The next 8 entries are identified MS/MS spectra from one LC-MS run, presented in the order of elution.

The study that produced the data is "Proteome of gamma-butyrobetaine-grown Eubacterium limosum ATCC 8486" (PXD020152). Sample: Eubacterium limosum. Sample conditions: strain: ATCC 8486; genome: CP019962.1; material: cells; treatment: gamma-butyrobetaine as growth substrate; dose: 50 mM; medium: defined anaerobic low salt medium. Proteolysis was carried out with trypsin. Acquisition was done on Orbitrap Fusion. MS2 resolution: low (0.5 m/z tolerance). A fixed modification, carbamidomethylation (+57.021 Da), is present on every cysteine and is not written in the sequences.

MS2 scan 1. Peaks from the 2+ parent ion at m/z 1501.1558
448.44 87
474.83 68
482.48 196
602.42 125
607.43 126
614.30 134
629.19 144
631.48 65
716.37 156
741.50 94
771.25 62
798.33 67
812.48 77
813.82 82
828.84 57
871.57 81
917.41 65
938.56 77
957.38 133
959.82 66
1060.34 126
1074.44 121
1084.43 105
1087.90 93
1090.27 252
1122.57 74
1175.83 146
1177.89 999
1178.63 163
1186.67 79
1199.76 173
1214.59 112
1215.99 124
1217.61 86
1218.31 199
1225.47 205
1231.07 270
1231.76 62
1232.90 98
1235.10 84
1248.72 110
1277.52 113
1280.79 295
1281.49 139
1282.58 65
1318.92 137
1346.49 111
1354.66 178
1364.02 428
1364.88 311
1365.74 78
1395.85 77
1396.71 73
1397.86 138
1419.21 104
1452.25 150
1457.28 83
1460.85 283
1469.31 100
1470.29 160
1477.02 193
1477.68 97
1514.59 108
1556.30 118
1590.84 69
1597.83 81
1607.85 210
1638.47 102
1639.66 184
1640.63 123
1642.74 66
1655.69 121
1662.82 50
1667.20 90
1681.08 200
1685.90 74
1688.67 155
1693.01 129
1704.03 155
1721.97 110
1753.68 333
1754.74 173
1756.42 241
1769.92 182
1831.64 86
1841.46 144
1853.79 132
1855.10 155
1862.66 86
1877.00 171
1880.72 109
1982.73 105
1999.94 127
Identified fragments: 741.50 = y7 | 812.48 = y8 | 959.82 = y9 | 1122.57 = y10 | 1280.79 = y12 | 1395.85 = y13 | 1753.68 = y16 | 1999.94 = y18 | 1177.89 = y22^2 | 448.44 = b4 | 1248.72 = b12 | 1364.02 = b13 | 1477.68 = b14 | 1721.97 = b16 | 631.48 = b6-NH3 | 1231.76 = b12-NH3 | 1460.85 = b14-NH3 | 1704.03 = b16-H2O | 1364.88 = b13 M+1 | 1396.71 = y13 M+1 | 1754.74 = y16 M+1
Proposed sequence: FEGNSIPVSAFVDNEDGTYM(ox)AGSSAYEK (highly likely, 90%)
Formula: C130H189N31O49S
Bond coverage: 12 of 27
Protein's organism: Eubacterium limosum
Order not fixed by the main ion series: F1-N4, S5-I6, P7-A10, F11-V12, G17-T18, G22-K28

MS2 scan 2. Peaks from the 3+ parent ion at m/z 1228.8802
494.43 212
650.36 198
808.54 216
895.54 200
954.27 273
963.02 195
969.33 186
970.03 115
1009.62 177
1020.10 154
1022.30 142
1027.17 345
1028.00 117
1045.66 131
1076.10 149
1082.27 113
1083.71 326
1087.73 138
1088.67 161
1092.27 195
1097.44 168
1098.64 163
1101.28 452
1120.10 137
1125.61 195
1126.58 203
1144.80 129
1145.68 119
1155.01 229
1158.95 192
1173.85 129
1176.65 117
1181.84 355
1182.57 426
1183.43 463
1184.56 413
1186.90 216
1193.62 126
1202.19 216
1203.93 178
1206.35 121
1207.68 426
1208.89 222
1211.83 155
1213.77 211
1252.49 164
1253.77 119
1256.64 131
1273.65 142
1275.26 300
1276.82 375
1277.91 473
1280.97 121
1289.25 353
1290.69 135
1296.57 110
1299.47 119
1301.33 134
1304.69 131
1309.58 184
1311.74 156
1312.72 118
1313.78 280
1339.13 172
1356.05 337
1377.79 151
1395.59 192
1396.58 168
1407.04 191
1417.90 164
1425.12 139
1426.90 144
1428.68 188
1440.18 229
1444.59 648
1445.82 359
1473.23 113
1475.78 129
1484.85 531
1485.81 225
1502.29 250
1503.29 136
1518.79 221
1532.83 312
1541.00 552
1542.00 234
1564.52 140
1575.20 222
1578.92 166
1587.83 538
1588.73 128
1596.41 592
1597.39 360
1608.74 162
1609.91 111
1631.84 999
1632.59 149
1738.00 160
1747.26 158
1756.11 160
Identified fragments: 494.43 = y4 | 650.36 = y6 | 808.54 = y8 | 895.54 = y9 | 1125.61 = y11 | 1182.57 = y12 | 1313.78 = y13 | 1484.85 = y15 | 1631.84 = y16 | 1088.67 = y21^2 | 1309.58 = y26^2 | 1541.00 = y30^2 | 954.27 = b8 | 1296.57 = b12 | 1608.74 = b15 | 1101.28 = b20^2 | 1252.49 = b23^2 | 1596.41 = b31^2 | 1756.11 = b34^2 | 1207.68 = b11-H2O | 1377.79 = b13-H2O | 1092.27 = b20-H2O^2 | 1395.59 = b13 or b26^2 | 1485.81 = y15 M+1 | 1609.91 = b15 M+1
Proposed sequence: DM(ox)NDIPHDIGTAVNVQSMVFGNMGDDSGTGVAFTR (almost certain, 99%)
Formula: C153H238N44O56S3
Bond coverage: 16 of 34
Order not fixed by the main ion series: D1-I5, P6-D8, G10-A12, V13-N14, Q16-V19, G21-N22, G28-T29, G30-V31, A32-T34

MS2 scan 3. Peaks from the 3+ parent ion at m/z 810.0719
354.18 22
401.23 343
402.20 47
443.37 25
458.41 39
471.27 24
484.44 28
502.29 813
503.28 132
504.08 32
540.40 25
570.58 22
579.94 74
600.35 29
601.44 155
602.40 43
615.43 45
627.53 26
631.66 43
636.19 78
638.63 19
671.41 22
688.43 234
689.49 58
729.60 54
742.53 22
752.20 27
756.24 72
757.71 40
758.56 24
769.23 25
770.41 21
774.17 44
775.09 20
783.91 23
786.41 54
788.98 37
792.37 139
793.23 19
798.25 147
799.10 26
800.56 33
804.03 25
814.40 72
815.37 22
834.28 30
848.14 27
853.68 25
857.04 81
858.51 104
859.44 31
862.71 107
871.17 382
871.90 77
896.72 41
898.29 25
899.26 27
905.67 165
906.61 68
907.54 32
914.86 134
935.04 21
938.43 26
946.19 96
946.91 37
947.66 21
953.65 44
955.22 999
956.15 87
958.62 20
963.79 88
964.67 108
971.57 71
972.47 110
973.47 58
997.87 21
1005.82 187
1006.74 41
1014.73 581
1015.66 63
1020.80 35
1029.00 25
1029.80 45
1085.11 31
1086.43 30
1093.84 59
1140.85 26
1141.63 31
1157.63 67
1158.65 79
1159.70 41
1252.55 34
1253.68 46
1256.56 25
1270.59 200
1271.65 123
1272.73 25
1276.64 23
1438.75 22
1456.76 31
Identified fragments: 401.23 = y3 | 502.29 = y4 | 601.44 = y5 | 688.43 = y6 | 858.51 = y8 | 1158.65 = y10 | 600.35 = b5 | 971.57 = b9 | 1086.43 = b10 | 1157.63 = b11 | 1270.59 = b12 | 1456.76 = b13 | 814.40 = b15^2 | 871.17 = b16^2 | 1014.73 = b19^2 | 671.41 = y6-NH3 | 354.18 = b3-H2O | 1438.75 = b13-H2O | 905.67 = b17-H2O^2 | 955.22 = b18-H2O^2 | 1005.82 = b19-H2O^2 | 914.86 = y17^2 or b17^2 | 963.79 = y18-H2O^2 or b18^2 | 972.47 = y9 or y18^2 | 402.20 = y3 M+1 | 503.28 = y4 M+1 | 602.40 = y5 M+1 | 689.49 = y6 M+1 | 859.44 = y8 M+1 | 1159.70 = y10 M+1
Proposed sequence: ELELDSGNIDAIWNGLSVTPER (almost certain, 99%)
Formula: C105H166N28O38
Bond coverage: 12 of 21
Order not fixed by the main ion series: E1-D5, S6-I9, P20-R22

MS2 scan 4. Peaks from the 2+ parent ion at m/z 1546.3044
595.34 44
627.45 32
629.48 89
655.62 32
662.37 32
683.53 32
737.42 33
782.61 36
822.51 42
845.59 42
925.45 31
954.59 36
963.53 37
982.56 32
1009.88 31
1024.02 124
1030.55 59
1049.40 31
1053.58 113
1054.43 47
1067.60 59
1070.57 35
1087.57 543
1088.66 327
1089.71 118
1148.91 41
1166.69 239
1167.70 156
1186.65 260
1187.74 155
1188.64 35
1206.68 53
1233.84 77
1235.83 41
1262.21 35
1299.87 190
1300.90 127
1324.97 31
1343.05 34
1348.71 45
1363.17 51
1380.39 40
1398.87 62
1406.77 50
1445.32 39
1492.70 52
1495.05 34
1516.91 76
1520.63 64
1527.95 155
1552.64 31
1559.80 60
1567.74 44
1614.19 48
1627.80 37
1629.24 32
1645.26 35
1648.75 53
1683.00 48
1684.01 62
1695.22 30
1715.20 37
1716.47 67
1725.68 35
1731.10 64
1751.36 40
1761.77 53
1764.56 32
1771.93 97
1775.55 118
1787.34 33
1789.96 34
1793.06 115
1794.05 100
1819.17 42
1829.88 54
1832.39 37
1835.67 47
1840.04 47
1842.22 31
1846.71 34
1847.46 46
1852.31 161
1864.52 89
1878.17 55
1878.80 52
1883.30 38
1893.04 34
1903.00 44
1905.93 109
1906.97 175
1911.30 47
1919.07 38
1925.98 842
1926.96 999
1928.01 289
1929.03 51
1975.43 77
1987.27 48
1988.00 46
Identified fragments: 1030.55 = y9 | 1087.57 = y10 | 1186.65 = y11 | 1299.87 = y12 | 1398.87 = y13 | 1527.95 = y14 | 1925.98 = y17 | 963.53 = y17^2 | 683.53 = b7 | 782.61 = b8 | 982.56 = b10 | 1053.58 = b11 | 1166.69 = b12 | 1793.06 = b17 | 1905.93 = b18 | 1070.57 = y10-NH3 | 1988.00 = b19-NH3 | 954.59 = a10 | 1054.43 = b11 M+1 | 1088.66 = y10 M+1 | 1167.70 = b12 M+1 | 1187.74 = y11 M+1 | 1300.90 = y12 M+1 | 1794.05 = b17 M+1 | 1926.96 = y17 M+1
Proposed sequence: VAVLQGDVAEALPDWEVIVGPTEAM(ox)QIPK (highly likely, 90%)
Formula: C139H223N33O44S
Bond coverage: 11 of 28
Order not fixed by the main ion series: V1-D7, A9-E10, P13-W15, P21-K29

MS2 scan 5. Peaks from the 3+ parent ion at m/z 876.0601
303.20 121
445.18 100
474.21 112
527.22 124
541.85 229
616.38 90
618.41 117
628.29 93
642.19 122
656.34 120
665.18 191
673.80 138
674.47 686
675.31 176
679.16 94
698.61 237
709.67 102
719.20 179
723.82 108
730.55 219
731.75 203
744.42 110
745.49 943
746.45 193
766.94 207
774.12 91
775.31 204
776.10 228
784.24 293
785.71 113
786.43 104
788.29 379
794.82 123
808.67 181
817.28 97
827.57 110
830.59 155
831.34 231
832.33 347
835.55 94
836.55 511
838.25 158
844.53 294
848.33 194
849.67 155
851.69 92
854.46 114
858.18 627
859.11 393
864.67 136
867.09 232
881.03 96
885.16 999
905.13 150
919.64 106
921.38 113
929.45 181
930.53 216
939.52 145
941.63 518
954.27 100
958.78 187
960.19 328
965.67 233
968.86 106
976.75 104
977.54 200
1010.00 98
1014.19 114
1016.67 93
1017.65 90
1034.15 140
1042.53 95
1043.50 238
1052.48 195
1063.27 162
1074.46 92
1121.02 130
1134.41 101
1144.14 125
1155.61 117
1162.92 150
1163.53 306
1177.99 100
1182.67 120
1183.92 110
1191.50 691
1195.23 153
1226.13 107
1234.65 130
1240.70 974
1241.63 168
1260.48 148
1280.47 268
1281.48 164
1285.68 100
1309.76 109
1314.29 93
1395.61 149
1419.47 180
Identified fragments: 303.20 = y3 | 674.47 = y6 | 745.49 = y7 | 858.18 = y8 | 929.45 = y9 | 1043.50 = y10 | 616.38 = y12^2 | 673.80 = y13^2 | 730.55 = y14^2 | 788.29 = y15^2 | 939.52 = y18^2 | 1134.41 = y21^2 | 848.33 = b7 | 1052.48 = b9 | 1280.47 = b11 | 1395.61 = b12 | 885.16 = b16^2 | 941.63 = b17^2 | 1240.70 = b23^2 | 656.34 = y6-H2O | 675.31 = y6 M+1 | 746.45 = y7 M+1 | 859.11 = y8 M+1 | 1281.48 = b11 M+1
Proposed sequence: DENNEM(ox)VGFDIDMGNAIAEELGVK (almost certain, 99%)
Formula: C109H172N28O43S2
Bond coverage: 14 of 23
Protein's organism: Eubacterium limosum
Order not fixed by the main ion series: D1-N3, N4-M6, G8-F9, M13-G14, E19-L21, G22-V23

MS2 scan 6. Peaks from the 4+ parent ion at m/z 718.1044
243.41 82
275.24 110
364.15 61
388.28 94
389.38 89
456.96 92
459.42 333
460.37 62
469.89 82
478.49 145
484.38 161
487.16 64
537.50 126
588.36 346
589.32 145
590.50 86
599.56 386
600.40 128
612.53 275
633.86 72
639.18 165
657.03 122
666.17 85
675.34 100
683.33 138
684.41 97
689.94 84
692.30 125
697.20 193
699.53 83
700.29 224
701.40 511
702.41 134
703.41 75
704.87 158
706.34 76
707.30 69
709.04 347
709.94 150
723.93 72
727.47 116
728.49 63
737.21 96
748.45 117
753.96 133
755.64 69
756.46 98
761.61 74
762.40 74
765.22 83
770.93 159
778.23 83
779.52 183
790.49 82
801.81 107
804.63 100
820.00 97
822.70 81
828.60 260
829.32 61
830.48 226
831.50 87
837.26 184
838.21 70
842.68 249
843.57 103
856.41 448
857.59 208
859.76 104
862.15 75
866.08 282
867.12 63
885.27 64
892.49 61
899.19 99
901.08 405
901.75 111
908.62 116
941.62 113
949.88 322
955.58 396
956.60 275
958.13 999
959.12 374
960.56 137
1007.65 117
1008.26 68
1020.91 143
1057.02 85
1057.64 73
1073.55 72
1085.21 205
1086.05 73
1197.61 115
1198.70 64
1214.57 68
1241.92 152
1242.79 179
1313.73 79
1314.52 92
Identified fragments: 275.24 = y2 | 388.28 = y3 | 459.42 = y4 | 588.36 = y5 | 701.40 = y6 | 830.48 = y7 | 1073.55 = y9 | 537.50 = y9^2 | 779.52 = y13^2 | 837.26 = y14^2 | 901.08 = y15^2 | 958.13 = y16^2 | 1007.65 = y17^2 | 1314.52 = y22^2 | 484.38 = b4 | 612.53 = b5 | 727.47 = b6 | 856.41 = b7 | 955.58 = b8 | 1197.61 = b10 | 599.56 = b10^2 | 778.23 = b13^2 | 842.68 = b14^2 | 899.19 = b15^2 | 1085.21 = b18^2 | 460.37 = y4 M+1 | 589.32 = y5 M+1 | 702.41 = y6 M+1 | 728.49 = b6 M+1 | 831.50 = y7 M+1 | 857.59 = b7 M+1 | 956.60 = b8 M+1 | 1198.70 = b10 M+1
Proposed sequence: IQEIQDEVNQDIEELNEELEALQK (almost certain, 99%)
Formula: C121H197N31O49
Bond coverage: 18 of 23
Order not fixed by the main ion series: I1-Q2, E3-I4, I12-E13, N16-E17, Q23-K24

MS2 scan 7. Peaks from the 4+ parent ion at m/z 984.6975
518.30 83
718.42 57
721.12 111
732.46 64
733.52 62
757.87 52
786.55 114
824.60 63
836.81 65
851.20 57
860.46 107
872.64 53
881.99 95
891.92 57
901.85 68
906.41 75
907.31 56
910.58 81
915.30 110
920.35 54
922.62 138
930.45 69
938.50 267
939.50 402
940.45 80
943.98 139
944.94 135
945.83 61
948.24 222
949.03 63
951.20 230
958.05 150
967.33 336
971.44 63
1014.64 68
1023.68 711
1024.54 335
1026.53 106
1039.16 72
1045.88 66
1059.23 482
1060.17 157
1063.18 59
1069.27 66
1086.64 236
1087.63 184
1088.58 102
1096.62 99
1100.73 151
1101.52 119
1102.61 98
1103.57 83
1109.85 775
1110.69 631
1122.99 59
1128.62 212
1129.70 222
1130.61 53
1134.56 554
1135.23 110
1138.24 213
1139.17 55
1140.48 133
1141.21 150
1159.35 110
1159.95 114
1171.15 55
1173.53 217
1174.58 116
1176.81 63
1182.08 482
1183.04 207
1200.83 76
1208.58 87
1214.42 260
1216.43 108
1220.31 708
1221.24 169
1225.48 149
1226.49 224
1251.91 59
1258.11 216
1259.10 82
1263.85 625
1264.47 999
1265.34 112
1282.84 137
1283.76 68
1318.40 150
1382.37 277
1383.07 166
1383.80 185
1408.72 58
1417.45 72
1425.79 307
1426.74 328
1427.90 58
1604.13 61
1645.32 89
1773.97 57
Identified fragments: 518.30 = y5 | 732.46 = y7 | 860.46 = y9 | 1086.64 = y11 | 1173.53 = y12 | 1773.97 = y35^2 | 824.60 = b14^2 | 881.99 = b15^2 | 938.50 = b16^2 | 967.33 = b17^2 | 1023.68 = b18^2 | 1059.23 = b19^2 | 1109.85 = b20^2 | 1138.24 = b21^2 | 1225.48 = b23^2 | 1282.84 = b24^2 | 1318.40 = b25^2 | 1382.37 = b26^2 | 1425.79 = b27^2 | 971.44 = y10-H2O | 1100.73 = b20-H2O^2 | 1087.63 = y11 M+1 | 1174.58 = y12 M+1
Proposed sequence: LFEDGAEEVHEMMEDLGIATGSSDAQSPEGATIGSLIE (highly likely, 90%)
Formula: C165H259N41O66S2
Bond coverage: 17 of 37
Protein's organism: Eubacterium limosum
Order not fixed by the main ion series: L1-E3, D4-E14, P28-E29, G30-A31, T32-I33, G34-E38

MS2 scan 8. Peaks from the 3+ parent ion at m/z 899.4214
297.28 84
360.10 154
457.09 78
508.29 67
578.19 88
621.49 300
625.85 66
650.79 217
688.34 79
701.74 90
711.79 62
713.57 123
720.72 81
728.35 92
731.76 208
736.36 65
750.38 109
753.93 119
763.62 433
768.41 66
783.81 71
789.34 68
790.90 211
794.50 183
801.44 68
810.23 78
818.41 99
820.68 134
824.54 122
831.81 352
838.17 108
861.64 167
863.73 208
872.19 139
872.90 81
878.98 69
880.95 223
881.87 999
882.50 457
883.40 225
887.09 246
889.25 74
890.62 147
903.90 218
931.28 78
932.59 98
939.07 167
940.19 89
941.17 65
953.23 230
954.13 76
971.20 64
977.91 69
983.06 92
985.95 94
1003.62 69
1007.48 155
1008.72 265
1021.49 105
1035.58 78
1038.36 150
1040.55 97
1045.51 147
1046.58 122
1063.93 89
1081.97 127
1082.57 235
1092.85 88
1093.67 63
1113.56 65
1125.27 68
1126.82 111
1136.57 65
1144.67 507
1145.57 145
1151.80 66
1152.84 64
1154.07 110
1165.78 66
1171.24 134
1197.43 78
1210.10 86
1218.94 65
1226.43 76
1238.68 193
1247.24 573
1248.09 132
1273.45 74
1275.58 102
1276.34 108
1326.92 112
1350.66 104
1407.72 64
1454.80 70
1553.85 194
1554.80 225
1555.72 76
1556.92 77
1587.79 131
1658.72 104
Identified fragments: 621.49 = y6 | 820.68 = y8 | 1238.68 = y12 | 882.50 = y17^2 | 1063.93 = y20^2 | 932.59 = b9 | 1045.51 = b10 | 1144.67 = b11 | 1587.79 = b15 | 794.50 = b15^2 | 1658.72 = b16 | 903.90 = b17^2 | 939.07 = b18^2 | 1081.97 = b21^2 | 1247.24 = b24^2 | 1021.49 = y10-NH3 | 1038.36 = y10 or b20^2 | 1046.58 = b10 M+1 | 1145.57 = b11 M+1
Proposed sequence: AGLTIDDMDLVEANEAFAAQSCAVGK (highly likely, 90%)
Formula: C113H182N30O42S2
Bond coverage: 12 of 25
Protein's organism: Eubacterium limosum
Order not fixed by the main ion series: A1-D6, D7-D9, E12-N14, A19-Q20, C22-V24, G25-K26